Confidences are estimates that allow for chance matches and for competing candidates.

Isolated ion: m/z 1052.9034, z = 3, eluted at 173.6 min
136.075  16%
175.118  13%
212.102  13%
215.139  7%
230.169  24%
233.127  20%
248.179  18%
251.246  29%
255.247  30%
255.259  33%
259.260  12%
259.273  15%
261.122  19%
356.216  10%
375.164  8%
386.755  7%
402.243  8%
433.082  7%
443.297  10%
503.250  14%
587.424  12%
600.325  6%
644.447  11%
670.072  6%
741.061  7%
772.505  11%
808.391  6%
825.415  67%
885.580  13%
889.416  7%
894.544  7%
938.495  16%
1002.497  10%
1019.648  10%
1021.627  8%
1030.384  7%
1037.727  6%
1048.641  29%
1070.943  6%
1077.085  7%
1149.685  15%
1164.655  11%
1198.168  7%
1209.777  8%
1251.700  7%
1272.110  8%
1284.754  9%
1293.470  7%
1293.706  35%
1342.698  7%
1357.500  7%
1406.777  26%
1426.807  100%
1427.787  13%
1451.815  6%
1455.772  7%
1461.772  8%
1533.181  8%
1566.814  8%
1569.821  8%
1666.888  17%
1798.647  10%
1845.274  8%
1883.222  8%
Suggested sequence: (+229.16)-K(+229.16)GQLYTYNPYIEIIIPNM(+15.99)ENIR
Conf.: very strong
Cleavages seen: 11 of 21
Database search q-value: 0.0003
Neutral mass: 3155.688 Da
Peak labels: Imm-Y (136.075), y1 (175.118), whole tag (230.169), IEI internal (356.216), YNP internal (375.164), b3^2 (386.755), y3 (402.243), b4^2 (443.297), PYIE internal (503.250), b1 (587.424), b2 (644.447), b3 (772.505), y7-CH4SO (825.415), b4 (885.580), y7 (889.416), y8-CH4SO (938.495), y8 (1002.497), b5 (1048.641), b6 (1149.685), y11-CH4SO (1293.706), b8 (1426.807)

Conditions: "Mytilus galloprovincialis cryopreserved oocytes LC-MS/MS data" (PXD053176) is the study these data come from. The sample was obtained from Mytilus galloprovincialis. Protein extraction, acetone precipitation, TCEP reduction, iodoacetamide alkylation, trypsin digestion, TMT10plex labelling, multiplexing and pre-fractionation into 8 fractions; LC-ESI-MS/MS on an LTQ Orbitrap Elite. The protease here was trypsin. Instrument | LTQ Orbitrap Elite.